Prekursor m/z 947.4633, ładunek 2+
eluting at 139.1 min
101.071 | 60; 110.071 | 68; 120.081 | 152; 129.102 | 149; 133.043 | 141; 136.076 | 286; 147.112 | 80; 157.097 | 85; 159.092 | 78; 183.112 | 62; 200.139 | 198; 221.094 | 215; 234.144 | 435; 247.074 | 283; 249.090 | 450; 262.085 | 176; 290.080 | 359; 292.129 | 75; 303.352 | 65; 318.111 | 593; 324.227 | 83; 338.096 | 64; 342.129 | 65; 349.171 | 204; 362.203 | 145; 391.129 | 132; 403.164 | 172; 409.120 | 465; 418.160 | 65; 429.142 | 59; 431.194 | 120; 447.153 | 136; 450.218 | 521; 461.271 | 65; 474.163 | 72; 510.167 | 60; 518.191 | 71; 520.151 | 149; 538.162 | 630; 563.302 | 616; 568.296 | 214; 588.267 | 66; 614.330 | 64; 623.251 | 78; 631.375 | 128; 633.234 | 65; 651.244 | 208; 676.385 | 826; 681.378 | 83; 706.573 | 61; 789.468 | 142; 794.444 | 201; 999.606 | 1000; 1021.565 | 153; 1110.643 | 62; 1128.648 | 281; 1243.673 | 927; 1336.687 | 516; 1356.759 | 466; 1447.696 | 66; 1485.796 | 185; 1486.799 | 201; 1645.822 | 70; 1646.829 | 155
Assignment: unidentified
Observed mass: 1892.912 Da

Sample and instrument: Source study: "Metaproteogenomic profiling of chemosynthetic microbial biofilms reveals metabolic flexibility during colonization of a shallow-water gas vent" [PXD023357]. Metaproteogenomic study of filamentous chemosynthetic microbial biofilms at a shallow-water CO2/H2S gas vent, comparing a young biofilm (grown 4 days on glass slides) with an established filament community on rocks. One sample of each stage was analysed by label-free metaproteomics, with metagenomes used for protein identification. Sample conditions: organism: microbial mat metagenome (Epsilon- and Gammaproteobacteria); material: filamentous microbial biofilm; setting: shallow-water marine gas vent, about 3 m depth; extract: total protein, Laemmli buffer and urea, in-gel trypsin digest; method: label-free nanoLC-MS/MS, C18, Q Exactive HF, data-dependent acquisition. The digest was prepared with trypsin.